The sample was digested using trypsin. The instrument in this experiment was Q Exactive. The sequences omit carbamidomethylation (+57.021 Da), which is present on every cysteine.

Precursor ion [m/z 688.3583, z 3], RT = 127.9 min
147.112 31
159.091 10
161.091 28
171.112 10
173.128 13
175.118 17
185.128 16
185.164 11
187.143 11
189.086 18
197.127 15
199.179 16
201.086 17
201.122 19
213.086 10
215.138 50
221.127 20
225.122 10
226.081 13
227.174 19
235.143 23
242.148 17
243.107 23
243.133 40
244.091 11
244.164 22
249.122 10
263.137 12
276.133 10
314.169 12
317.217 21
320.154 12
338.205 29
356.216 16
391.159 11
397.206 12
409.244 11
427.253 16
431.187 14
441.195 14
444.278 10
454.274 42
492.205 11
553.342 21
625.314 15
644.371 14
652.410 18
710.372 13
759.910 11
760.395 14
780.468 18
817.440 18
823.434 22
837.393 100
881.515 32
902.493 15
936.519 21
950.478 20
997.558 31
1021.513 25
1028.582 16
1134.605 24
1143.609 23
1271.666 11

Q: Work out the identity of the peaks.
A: 454.27 [y4], 881.52 [y8], 147.11 [y1], 161.09 [a2], 1143.61 [y10], 553.34 [y5], 317.22 [y3], 780.47 [y7], 652.41 [y6], 189.09 [b2], 1028.58 [y9], 760.40 [y13++], 431.19 [b4], 492.21 [internal TFQD], 1271.67 [y11], 391.16 [internal FQD]

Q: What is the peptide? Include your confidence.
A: TSNQLTFQDFTQVVHGLK (firm, 99%)